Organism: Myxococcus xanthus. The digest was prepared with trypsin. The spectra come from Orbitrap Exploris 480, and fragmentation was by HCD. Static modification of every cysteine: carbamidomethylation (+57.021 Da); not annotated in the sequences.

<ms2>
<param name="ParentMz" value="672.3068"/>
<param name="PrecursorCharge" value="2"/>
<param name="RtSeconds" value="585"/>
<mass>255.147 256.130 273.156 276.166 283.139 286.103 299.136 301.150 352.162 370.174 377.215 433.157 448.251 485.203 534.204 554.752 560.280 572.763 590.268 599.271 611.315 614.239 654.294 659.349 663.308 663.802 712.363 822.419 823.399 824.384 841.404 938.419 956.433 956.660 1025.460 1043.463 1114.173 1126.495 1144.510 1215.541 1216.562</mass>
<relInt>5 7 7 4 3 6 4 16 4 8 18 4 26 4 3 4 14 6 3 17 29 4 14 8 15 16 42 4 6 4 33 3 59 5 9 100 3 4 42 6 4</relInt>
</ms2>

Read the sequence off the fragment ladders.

The precursor at m/z 672.3068 with charge 2+ has a neutral mass of 1342.599 Da.

The y series is read from the C-terminus and starts from water plus a proton (19.018):
y2 276.166: +257.148 = a gap that may be E + K, or R + T (this step gives no order)
y3 377.215: +101.049 = T
y4 448.251: +71.036 = A
y5 611.315: +163.064 = Y
y6 712.363: +101.048 = T
y7 841.404: +129.041 = E
y8 956.433: +115.029 = D
y9 1043.463: +87.030 = S
y10 1144.510: +101.047 = T
y11 1215.541: +71.031 = A
Subtracting the last y ion from MH+: 128.07 = a gap that may be Q, or A + G (this step gives no order)

Together the steps give [128.07 Da]ATSDETYAT[257.148 Da], with each open stretch written as its mass.

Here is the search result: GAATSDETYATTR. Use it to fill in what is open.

128.07: GA, 128.059 by calculation
257.148: TR, 257.149 by calculation
The whole peptide comes to 1342.600 Da, against 1342.599 measured.

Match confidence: very strong
Matched peaks:
- 1043.463: y9
- 956.433: y8
- 1144.510: y10
- 712.363: y6
- 841.404: y7
- 611.315: y5
- 448.251: y4
- 377.215: y3
- 599.271: y11-H2O^2+
- 301.150: b4
- 663.308: prec-H2O^2+
- 1025.460: y9-H2O
- 370.174: b5-H2O
- 273.156: a4
- 572.763: y10^2+
- 1215.541: y11
- 823.399: y7-H2O
- 276.166: y2
- 1126.495: y10-H2O
- 614.239: b7-H2O
- 824.384: y7-NH3
- 485.203: b6-H2O
- 433.157: internal TSDE
- 283.139: b4-H2O
- 938.419: y8-H2O